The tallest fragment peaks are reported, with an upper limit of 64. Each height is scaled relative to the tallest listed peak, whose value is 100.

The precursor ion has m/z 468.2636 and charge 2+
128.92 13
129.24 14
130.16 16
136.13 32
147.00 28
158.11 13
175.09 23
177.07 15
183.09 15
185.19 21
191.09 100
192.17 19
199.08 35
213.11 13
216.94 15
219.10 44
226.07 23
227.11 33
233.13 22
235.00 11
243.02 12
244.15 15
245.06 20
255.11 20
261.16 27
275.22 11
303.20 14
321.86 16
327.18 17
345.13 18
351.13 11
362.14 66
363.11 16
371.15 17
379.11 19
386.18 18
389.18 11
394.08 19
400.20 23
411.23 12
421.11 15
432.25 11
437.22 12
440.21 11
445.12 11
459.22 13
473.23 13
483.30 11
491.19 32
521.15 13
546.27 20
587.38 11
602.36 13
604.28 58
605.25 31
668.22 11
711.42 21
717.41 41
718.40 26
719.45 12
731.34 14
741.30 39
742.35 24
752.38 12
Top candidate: AFILETNK
How sure: 99%
Mods: none
Theoretical neutral mass: 934.5124 Da
Precursor mass error: +0.3 ppm
Cleavages seen: 6 of 7
Precursor neutral mass: 934.513 Da
Annotation:
y1: 147.00
y2: 261.16
y3: 362.14
y4: 491.19
y5: 604.28
y6: 717.41
b2: 219.10
y3-NH3: 345.13
y4-H2O: 473.23
a2: 191.09
parent-H2O(2+): 459.22
y3+i: 363.11

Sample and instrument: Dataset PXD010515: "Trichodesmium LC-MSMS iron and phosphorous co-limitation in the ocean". The origin of the sample is Trichodesmium erythraeum IMS101. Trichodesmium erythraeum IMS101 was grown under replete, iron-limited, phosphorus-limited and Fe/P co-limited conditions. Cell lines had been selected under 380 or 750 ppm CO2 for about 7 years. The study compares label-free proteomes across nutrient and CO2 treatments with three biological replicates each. Digested with trypsin. What were the spectra measured on? Orbitrap Fusion. Fragment masses are of low resolution, good to about 0.5 m/z.